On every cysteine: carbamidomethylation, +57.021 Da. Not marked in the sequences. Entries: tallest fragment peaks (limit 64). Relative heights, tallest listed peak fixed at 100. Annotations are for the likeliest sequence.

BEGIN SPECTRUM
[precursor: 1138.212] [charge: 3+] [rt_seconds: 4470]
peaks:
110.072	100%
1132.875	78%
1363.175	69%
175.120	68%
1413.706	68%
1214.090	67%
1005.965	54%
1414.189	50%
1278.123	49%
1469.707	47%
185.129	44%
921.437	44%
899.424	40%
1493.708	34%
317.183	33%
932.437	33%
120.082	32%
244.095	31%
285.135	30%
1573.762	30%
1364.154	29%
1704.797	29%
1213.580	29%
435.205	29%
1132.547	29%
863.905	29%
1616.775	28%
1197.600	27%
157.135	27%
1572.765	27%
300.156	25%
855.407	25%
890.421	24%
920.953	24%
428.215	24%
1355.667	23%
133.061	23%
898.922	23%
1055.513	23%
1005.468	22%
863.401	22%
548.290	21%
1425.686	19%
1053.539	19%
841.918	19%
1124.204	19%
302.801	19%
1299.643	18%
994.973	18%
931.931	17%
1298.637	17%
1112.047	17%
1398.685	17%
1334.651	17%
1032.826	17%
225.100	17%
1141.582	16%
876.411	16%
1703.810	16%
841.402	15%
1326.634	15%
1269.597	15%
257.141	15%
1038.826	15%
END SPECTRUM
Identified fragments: no ion series assigned
Rank 1: none found

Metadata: The study's record names Mus musculus and Rattus norvegicus. The proteins were cleaved with trypsin. Dissociation method: HCD.